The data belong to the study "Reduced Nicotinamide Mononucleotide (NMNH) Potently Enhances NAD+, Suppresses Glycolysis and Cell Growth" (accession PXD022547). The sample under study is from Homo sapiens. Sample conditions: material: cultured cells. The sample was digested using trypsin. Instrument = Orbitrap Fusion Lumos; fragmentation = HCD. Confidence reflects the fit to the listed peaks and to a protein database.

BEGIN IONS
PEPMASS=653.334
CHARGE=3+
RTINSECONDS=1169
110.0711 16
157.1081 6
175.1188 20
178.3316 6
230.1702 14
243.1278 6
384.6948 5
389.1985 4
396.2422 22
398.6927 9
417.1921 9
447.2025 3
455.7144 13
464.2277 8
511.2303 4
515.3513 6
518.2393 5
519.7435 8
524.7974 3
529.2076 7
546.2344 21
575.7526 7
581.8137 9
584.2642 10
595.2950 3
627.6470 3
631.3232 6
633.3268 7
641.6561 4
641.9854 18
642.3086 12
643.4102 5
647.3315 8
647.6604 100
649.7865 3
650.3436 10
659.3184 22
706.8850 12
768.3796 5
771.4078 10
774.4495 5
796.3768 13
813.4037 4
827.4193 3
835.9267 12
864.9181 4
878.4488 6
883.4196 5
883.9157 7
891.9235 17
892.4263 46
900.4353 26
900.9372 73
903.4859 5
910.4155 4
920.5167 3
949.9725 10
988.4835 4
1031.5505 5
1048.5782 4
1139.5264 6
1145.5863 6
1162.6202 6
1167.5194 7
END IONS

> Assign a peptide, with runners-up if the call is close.
RMEELHNQEMQK[TMT6plex]R
Confidence in the match: firm, 99%

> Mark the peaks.
imm(H) at 110.0711, y1-18 at 157.1081, y1 at 175.1188, cleaved tag at 230.1702, a3 at 389.1985, y4^2+ at 396.2422, b6^2+ at 398.6927, b3 at 417.1921, b7-17^2+ at 447.2025, b7^2+ at 455.7144, b8-17^2+ at 511.2303, y2-17 at 515.3513, a4 at 518.2393, b8^2+ at 519.7435, y6^2+ at 524.7974, b4-17 at 529.2076, b4 at 546.2344, b9-17^2+ at 575.7526, y7^2+ at 581.8137, b9^2+ at 584.2642, a5 at 631.3232, y3-17 at 643.4102, precursor-18^3+ at 647.3315, precursor-17^3+ at 647.6604, b10^2+ at 649.7865, y8^2+ at 650.3436, b5 at 659.3184, y9^2+ at 706.8850, a6 at 768.3796, y10^2+ at 771.4078, y4-17 at 774.4495, b6 at 796.3768, y11-17^2+ at 827.4193, y11^2+ at 835.9267, y5-17 at 903.4859, b7 at 910.4155, y5 at 920.5167, y6-17 at 1031.5505, y6 at 1048.5782, a9 at 1139.5264, y7-17 at 1145.5863, y7 at 1162.6202, b9 at 1167.5194

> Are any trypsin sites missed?
missed=2; after R1 and K12.

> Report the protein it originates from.
Splicing factor, proline- and glutamine-rich (SFPQ, P23246), residues 548 to 560.

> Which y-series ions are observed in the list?
y1, y4, y5, y6, y7, y8, y9, y10 and y11.